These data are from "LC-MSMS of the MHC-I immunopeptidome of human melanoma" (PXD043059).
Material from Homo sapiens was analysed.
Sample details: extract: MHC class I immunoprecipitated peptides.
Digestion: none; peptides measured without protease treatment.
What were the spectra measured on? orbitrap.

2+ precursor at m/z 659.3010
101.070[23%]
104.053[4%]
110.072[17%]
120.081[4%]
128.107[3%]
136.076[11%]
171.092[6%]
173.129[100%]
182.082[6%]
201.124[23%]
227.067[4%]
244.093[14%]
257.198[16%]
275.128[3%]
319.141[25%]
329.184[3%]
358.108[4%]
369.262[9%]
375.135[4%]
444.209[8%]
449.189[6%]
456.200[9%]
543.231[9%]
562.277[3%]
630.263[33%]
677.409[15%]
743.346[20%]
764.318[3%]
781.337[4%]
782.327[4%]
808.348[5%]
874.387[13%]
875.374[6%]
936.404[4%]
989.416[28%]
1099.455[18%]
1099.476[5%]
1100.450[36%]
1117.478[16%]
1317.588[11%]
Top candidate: TVQDMLSSHHY
Assignment confidence: 0.99
Formula: C56H84N16O19S
Calculated mass: 1316.5819 Da
Bonds covered: 9 of 10
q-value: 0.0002
Protein: Target of rapamycin complex 2 subunit MAPKAP1 (MAPKAP1, Q9BPZ7)
Taxon: Homo sapiens
Observed mass: 1316.587 Da
Residues the ladder does not order: T1-V2
Matched peaks:
| m/z | ion |
|---|---|
| 101.070 | imm(Q) |
| 104.053 | imm(M) |
| 110.072 | imm(H) |
| 136.076 | imm(Y) |
| 173.129 | a2 |
| 182.082 | y1 |
| 201.124 | b2 |
| 244.093 | int QD |
| 275.128 | int HH |
| 319.141 | y2 |
| 329.184 | b3 |
| 375.135 | int QDM |
| 444.209 | b4 |
| 449.189 | int SSHH |
| 456.200 | y3 |
| 543.231 | y4 |
| 630.263 | y5 |
| 743.346 | y6 |
| 874.387 | y7 |
| 989.416 | y8 |
| 1099.455 | y9-H2O |
| 1100.450 | y9-NH3 |
| 1117.478 | y9 |
| 1317.588 | prec |